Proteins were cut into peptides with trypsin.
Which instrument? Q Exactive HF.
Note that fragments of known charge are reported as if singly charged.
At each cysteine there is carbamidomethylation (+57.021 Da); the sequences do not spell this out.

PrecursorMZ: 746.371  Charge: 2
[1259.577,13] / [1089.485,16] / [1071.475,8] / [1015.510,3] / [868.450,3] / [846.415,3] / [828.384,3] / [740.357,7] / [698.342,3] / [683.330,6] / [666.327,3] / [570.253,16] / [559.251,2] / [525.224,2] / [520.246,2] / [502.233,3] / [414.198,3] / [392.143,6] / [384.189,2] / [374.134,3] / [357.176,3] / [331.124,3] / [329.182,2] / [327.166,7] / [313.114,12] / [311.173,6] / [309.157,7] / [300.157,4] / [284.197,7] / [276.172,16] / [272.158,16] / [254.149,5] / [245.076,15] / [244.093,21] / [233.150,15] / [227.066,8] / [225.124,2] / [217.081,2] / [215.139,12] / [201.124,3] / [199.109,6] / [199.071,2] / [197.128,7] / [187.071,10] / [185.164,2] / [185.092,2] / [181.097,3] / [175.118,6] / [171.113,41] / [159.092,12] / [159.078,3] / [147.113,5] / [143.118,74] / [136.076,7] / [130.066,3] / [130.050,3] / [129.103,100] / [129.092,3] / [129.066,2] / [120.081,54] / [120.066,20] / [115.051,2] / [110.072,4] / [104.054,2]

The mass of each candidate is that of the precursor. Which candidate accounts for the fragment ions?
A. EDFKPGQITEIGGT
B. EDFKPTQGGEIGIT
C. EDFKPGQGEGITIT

Choice B (EDFKPTQGGEIGIT). Totals of matched b and y ions: 4 for A, 8 for B and 6 for C.

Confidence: 99%
Peak labels: 120.066 y(1), 120.081 immonium F, 215.139 y(2)-H2O, 217.081 a(2), 227.066 b(2)-H2O, 233.150 y(2), 244.093 internal-GGE, 245.076 b(2), 272.158 y(3)-H2O, 284.197 internal-IGI, 300.157 internal-GEI, 309.157 internal-PTQ-H2O, 327.166 internal-PTQ, 357.176 internal-GGEI, 374.134 b(3)-H2O, 384.189 internal-PTQG, 392.143 b(3), 502.233 b(4)-H2O, 520.246 b(4), 570.253 internal-PTQGGE, 828.384 b(7)-H2O, 846.415 b(7), 1071.475 b(10)-H2O, 1089.485 b(10), 1259.577 b(12)